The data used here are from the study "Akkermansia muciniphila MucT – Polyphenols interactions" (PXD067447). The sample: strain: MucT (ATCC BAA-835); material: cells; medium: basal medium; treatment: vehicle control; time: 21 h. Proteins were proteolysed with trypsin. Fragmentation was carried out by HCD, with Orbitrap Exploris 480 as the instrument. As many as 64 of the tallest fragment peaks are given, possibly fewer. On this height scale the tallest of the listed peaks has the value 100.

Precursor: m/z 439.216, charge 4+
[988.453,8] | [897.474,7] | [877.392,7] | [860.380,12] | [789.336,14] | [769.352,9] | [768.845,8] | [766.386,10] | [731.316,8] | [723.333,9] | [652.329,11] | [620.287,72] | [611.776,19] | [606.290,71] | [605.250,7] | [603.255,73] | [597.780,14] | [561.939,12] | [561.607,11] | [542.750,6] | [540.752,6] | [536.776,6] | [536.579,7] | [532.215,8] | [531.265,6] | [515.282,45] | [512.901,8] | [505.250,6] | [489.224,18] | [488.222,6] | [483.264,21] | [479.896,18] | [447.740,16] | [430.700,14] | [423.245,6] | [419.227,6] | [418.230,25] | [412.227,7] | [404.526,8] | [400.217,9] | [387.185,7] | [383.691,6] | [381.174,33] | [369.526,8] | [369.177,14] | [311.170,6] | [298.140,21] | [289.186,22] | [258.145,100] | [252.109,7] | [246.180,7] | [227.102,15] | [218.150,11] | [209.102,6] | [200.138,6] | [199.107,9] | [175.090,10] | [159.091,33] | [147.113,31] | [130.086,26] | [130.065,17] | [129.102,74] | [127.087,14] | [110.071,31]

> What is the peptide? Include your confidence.
#1 AMREDWAKNHPEAAK (confidence 0.99)

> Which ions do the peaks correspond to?
mz,ion
258.15,y(5)^2
129.10,y(1)-H2O
603.26,b(5)
620.29,b(10)^2
515.28,y(5)
159.09,W immonium
110.07,H immonium
147.11,y(1)
130.09,y(1)-NH3
418.23,y(4)
289.19,y(3)
298.14,PEA internal
483.26,y(9)^2
611.78,b(10)-NH3^2
489.22,b(12)^3
447.74,y(8)^2
227.10,PE internal
369.18,PEAA internal
789.34,b(6)
860.38,b(7)
561.94,y(14)^3+i
218.15,y(2)
652.33,y(6)
561.61,y(14)^3
175.09,a(2)
766.39,y(7)
400.22,y(4)-H2O
199.11,PE-CO internal
769.35,b(13)^2+i
532.22,MRED internal
512.90,b(13)^3
988.45,b(8)
768.85,b(13)^2
536.58,b(14)^3
252.11,NH internal
200.14,y(2)-H2O
488.22,b(4)
383.69,y(7)^2
542.75,b(9)-H2O^2

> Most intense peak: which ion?
The peak at m/z 258.145 is y(5)^2: the last 5 residues (PEAAK), charge 2+.

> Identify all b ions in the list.
b4, b5, b6, b7, b8, b10, b12, b13 and b14.

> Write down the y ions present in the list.
y1, y2, y3, y4, y5, y6, y7, y8, y9 and y14.

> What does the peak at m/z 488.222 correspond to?
Peak at m/z 488.222, assigned b(4): the first 4 residues (AMRE), charge 1+.